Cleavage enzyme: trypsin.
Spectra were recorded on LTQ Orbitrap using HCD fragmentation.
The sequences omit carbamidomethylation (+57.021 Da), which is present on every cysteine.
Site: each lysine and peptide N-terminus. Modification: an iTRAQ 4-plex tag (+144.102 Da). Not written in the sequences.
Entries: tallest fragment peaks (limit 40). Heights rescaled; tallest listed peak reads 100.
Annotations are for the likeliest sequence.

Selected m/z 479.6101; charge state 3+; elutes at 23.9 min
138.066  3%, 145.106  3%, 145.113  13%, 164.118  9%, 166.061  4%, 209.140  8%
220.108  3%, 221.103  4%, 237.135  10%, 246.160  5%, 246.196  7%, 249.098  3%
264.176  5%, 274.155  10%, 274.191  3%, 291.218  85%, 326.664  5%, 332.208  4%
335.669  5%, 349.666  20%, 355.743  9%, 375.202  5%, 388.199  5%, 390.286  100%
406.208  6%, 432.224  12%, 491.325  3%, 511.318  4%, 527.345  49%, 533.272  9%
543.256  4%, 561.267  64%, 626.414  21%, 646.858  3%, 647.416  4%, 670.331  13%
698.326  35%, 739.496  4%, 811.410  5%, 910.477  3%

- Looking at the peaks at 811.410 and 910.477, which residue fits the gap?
  Measured gap 99.067 versus residue mass 99.068: a match to valine (V).

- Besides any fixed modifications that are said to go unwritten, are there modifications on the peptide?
  None to report.

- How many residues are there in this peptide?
  Its length is 10 residues.

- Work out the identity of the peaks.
  390.286 = y2; 291.218 = y1; 561.267 = b4; 527.345 = y3; 698.326 = b5; 626.414 = y4; 349.666 = b5^2; 670.331 = a5; 432.224 = b3; 237.135 = internal-VH; 274.155 = b1; 533.272 = a4; 209.140 = internal-VH-CO; 406.208 = b6^2; 811.410 = b6; 246.160 = a1; 375.202 = b2; 264.176 = y3^2; 543.256 = b4-H2O; 739.496 = y5; 274.191 = y1-NH3; 910.477 = b7

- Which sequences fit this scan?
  {"ETGEHLVHVK": 0.99}

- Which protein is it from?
  Filamin-A (FLNA, P21333), residues 2015 to 2024.

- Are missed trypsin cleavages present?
  No, none.

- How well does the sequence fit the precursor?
  Computed m/z 479.6082, giving +4.0 ppm error.